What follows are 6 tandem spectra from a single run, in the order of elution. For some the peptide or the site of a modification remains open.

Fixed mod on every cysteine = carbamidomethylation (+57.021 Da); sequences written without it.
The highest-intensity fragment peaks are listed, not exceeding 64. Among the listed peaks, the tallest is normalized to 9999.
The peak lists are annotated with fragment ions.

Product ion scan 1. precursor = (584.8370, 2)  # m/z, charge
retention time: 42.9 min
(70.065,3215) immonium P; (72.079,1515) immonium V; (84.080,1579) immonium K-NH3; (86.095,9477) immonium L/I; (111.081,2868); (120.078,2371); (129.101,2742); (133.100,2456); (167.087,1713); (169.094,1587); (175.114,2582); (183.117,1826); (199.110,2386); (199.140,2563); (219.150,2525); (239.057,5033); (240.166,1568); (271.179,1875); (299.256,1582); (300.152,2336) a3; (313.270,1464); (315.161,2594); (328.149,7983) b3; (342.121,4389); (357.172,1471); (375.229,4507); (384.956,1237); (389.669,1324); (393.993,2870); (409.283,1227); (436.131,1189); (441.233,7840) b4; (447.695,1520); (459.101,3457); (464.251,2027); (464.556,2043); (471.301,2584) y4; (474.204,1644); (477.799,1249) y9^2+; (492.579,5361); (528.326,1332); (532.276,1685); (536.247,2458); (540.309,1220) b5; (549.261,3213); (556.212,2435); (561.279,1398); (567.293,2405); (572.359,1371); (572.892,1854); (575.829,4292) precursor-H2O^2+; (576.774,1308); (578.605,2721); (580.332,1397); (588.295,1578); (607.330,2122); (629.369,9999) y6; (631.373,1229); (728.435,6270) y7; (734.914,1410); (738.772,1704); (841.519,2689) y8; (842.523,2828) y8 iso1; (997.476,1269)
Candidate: (+27.99)-GELLVGTPAKR [good, 85%]
Error: -1.5 ppm; Intensity explained: 38%

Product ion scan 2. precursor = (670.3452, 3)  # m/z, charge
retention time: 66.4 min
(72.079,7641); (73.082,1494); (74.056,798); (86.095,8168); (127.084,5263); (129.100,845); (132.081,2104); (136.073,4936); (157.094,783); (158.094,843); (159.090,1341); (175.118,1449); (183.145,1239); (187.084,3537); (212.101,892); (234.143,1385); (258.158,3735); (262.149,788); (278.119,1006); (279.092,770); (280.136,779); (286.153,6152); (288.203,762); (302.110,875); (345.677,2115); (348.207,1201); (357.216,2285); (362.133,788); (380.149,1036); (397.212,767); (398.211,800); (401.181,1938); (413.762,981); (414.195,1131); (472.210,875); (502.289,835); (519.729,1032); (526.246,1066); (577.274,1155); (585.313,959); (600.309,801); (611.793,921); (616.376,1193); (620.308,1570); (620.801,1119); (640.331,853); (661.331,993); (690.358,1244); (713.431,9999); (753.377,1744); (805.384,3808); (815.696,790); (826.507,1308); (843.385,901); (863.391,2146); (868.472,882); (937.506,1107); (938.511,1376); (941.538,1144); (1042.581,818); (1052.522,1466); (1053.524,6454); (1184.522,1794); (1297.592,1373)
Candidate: unassigned

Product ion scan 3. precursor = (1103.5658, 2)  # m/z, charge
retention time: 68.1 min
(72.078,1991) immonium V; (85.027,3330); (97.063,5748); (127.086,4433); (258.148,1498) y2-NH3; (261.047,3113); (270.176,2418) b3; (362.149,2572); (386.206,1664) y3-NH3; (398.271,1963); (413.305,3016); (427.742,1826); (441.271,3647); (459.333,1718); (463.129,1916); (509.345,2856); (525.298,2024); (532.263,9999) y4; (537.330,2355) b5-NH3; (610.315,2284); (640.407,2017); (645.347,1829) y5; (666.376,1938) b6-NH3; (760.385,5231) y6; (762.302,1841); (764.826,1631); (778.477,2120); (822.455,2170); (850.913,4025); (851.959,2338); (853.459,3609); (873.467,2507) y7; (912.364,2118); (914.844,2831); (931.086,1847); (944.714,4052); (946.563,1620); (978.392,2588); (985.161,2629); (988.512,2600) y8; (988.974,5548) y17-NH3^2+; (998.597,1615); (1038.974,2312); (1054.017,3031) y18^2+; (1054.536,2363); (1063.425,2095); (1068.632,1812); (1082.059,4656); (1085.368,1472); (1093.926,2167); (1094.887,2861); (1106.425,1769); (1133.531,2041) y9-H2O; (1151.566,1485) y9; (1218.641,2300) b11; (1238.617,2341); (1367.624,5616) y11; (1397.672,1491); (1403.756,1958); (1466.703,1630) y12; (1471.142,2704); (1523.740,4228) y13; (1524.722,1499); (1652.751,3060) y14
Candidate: VLGK(+43.01)LEGVESYDIDIEQQK [good, 90%]
Error: +0.3 ppm; Intensity explained: 36%

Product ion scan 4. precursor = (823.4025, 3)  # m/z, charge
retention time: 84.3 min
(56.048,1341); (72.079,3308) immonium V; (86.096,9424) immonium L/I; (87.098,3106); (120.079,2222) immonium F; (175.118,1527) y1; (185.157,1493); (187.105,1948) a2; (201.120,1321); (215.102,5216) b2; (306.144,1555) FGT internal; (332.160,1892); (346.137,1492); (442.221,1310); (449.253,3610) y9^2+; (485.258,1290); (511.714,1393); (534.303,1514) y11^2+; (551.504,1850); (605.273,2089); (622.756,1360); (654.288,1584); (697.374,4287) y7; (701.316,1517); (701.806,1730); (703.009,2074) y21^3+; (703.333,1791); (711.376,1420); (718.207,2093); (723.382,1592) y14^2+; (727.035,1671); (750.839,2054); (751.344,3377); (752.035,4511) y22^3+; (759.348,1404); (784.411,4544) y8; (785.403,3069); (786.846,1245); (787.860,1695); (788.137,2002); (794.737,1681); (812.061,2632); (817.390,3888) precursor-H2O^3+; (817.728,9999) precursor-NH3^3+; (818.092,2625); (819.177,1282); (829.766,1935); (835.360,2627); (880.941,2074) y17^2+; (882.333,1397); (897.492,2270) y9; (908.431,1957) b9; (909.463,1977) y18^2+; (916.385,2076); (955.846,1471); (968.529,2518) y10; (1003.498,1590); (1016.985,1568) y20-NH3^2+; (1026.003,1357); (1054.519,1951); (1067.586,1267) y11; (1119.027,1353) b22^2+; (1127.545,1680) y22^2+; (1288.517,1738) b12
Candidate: DVFGTMGLSDQDIVALSGGHTLGR + a sodium ion in place of a proton (+21.982 Da) (site open) [good, 90%]

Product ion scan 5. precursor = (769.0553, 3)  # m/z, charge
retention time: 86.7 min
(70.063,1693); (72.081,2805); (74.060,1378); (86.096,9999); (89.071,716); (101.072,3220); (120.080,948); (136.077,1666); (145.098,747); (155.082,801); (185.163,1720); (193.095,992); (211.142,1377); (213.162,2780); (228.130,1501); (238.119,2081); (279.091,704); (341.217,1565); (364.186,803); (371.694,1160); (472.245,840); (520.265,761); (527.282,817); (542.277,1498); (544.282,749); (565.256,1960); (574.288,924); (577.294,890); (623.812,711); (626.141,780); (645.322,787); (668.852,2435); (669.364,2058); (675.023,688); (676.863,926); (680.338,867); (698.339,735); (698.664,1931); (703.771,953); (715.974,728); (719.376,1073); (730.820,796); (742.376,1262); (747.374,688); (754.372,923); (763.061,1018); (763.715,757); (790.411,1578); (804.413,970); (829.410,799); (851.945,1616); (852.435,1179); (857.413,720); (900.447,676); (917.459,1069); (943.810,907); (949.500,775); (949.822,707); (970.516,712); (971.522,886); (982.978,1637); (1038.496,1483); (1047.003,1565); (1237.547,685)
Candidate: unidentified

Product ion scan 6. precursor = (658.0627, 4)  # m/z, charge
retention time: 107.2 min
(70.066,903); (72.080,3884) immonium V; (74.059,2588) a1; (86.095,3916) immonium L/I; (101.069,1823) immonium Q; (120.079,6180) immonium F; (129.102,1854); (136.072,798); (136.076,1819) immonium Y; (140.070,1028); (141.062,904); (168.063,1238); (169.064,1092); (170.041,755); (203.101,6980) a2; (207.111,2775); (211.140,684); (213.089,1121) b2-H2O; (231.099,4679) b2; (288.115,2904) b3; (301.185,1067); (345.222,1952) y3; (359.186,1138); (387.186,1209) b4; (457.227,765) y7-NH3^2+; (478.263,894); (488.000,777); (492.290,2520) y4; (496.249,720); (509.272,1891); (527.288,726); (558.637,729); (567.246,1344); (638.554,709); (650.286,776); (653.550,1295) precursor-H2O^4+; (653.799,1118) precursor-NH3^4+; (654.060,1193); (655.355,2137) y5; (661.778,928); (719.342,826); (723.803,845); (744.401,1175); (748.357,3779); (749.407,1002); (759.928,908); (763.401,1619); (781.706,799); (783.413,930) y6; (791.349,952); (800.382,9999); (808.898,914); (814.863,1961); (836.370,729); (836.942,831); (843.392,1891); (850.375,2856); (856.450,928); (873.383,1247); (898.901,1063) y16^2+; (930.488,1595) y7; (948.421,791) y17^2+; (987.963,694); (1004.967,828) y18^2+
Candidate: TEGVSFLVGDLEASQGAFQYFGLR with a potassium ion in place of a proton (+37.956 Da); the site is not settled [tentative, 40%]

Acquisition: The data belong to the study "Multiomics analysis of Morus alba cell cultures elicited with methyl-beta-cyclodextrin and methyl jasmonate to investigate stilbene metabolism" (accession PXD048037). The specimen is from Morus alba. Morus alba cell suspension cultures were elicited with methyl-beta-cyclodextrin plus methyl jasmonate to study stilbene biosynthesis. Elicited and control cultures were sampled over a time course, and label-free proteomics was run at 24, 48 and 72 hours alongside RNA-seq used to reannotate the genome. Conditions of this sample: material: suspension culture cells; extract: total protein, phenol extraction, tryptic digest. Enzyme used for proteolysis: trypsin. Peptides were fragmented with CID and the spectra were recorded on 6550 iFunnel Q-TOF LC/MS.